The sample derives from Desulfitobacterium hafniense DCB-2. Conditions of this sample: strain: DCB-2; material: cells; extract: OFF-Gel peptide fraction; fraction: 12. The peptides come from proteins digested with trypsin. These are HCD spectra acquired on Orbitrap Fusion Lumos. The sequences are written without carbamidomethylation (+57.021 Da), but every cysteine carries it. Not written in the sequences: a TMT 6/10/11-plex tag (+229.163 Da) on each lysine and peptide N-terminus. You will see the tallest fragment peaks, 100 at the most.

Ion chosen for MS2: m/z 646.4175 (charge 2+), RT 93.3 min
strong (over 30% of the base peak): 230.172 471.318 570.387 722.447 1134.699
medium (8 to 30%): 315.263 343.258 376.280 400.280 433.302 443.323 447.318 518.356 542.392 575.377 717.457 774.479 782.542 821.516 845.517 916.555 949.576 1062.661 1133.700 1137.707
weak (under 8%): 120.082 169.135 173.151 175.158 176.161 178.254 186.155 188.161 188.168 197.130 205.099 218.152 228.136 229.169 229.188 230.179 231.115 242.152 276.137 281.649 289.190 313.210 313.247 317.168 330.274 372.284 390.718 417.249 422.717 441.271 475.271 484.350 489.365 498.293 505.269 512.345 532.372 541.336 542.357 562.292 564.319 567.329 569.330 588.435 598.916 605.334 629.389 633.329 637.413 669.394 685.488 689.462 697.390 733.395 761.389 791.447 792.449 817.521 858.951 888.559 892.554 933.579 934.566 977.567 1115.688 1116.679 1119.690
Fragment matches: y1 376.280, y2 447.318, y3 518.356, y4 575.377, y5 722.447, y6 821.516, y7 892.554, y8 949.576, b1 343.258, b2 400.280, b3 471.318, b4 570.387, b5 717.457, b6 774.479, b7 845.517, b8 916.555, a1 315.263, a2 372.284, a3 443.323, a4 542.392, a5 689.462, a7 817.521, a8 888.559, parent-H2O++ 637.413, internal FG 205.099, internal GAV 228.136, internal FGA 276.137, immonium F 120.082, tag ion 230.172
ID: LGAVFGAAK, probability 0.99
Monoisotopic mass: 1290.8066 Da
Cleavages seen: 8 of 8
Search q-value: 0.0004
Protein match: Aminotransferase (Dhaf_1309, B8G247)
Residues: 225-233
Neutral mass: 1290.820 Da
Stretches of unproven order: none
Likely interfering peptide: M[+15.9949]AGGAQM[+15.9949]FSFPGKPPVLK/4 at m/z 646.37, with y2 489.365, b3 505.269, b4 562.292, y3 588.435, b5 633.329, y4 685.488, b6 761.389, y5 782.542